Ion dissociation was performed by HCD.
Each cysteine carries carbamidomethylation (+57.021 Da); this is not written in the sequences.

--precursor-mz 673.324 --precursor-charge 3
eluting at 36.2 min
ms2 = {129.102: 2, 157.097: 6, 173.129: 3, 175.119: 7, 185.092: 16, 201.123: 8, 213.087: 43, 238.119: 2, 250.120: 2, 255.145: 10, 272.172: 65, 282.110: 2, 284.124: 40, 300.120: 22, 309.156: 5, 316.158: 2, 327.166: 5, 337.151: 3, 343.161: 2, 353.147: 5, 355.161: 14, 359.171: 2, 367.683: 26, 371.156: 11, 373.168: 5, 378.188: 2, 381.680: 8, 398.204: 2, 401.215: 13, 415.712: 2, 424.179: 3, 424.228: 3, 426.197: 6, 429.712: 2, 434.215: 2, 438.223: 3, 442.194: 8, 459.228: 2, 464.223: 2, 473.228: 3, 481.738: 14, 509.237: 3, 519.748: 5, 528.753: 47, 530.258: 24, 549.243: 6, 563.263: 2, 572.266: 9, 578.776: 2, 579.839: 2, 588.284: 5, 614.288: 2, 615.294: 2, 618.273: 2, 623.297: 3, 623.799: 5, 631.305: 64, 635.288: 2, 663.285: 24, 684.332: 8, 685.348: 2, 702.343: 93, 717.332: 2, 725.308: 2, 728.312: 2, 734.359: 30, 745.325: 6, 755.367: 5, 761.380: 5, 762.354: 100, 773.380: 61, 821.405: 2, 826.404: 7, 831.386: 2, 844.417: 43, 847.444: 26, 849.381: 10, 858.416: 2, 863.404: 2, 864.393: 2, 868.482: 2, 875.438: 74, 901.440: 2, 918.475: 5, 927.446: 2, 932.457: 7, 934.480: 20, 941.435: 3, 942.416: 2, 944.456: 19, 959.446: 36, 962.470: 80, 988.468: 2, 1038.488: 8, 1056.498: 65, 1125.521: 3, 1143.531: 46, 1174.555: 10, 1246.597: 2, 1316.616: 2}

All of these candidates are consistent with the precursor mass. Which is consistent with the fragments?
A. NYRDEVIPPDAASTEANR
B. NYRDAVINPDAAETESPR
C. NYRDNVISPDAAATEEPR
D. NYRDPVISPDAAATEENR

C: NYRDNVISPDAAATEEPR. Matched b and y ions by option: 3 for A, 5 for B, 26 for C and 3 for D.

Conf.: 0.99
Ions assigned: 175.119 = y1, 272.172 = y2, 401.215 = y3, 530.258 = y4, 631.305 = y5, 316.158 = y5++, 702.343 = y6, 773.380 = y7, 844.417 = y8, 959.446 = y9, 1056.498 = y10, 528.753 = y10++, 1143.531 = y11, 572.266 = y11++, 434.215 = b3, 549.243 = b4, 663.285 = b5, 762.354 = b6, 381.680 = b6++, 875.438 = b7, 438.223 = b7++, 962.470 = b8, 481.738 = b8++, 1174.555 = b10, 623.297 = b11++, 1316.616 = b12, 255.145 = y2-NH3, 684.332 = y6-H2O, 343.161 = y6-NH3++, 755.367 = y7-H2O, 378.188 = y7-H2O++, 826.404 = y8-H2O, 941.435 = y9-H2O, 942.416 = y9-NH3, 1038.488 = y10-H2O, 519.748 = y10-H2O++, 1125.521 = y11-H2O, 563.263 = y11-H2O++, 745.325 = b6-NH3, 373.168 = b6-NH3++, 858.416 = b7-NH3, 429.712 = b7-NH3++, 944.456 = b8-H2O, 473.228 = b8-NH3++, 578.776 = b10-H2O++, 250.120 = a2, 635.288 = a5, 734.359 = a6, 847.444 = a7, 934.480 = a8, 157.097 = internal SP-CO, 173.129 = internal IS-CO, 185.092 = internal SP, 201.123 = internal IS, 213.087 = internal PD, 282.110 = internal SPD-H2O, 284.124 = internal PDA, 300.120 = internal SPD, 355.161 = internal PDAA, 371.156 = internal SPDA, 426.197 = internal PDAAA